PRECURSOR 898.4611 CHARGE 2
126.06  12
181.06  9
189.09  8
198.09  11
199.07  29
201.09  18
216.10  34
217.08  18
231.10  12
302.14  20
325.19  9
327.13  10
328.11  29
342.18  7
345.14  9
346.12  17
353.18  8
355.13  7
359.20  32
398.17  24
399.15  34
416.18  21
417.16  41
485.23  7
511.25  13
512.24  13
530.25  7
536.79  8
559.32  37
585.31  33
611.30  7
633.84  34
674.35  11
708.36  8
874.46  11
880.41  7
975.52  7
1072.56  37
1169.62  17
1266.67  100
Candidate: NTEALPPPTSLDTVPSR as its M+1 isotope
Certainty: 75%
Runners-up: N[+0.9840]TEALPPPTSLDTVPSR [15%]
A deamidated peptide is hard to tell from a heavier isotope of the unmodified one.
Precursor neutral mass: 1794.908 Da (M+1 peak)
Assigned peaks, taking the likeliest candidate:
ion	m/z
y3	359.20
y5	559.32
y6	674.35
y8	874.46
y9	975.52
y10	1072.56
y10++	536.79
y11	1169.62
y11++	585.31
y12	1266.67
y12++	633.84
b2	216.10
b3	345.14
b4	416.18
y3-NH3	342.18
b2-H2O	198.09
b2-NH3	199.07
b3-H2O	327.13
b3-NH3	328.11
b4-H2O	398.17
b4-NH3	399.15
b5-H2O	511.25
b5-NH3	512.24
internal-TS	189.09
internal-EA	201.09
internal-DT	217.08
internal-TE	231.10
internal-TEA	302.14
internal-PPTSLD	611.30

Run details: The sample was obtained from Homo sapiens. The digestion used trypsin. Tandem mass spectra were obtained by HCD.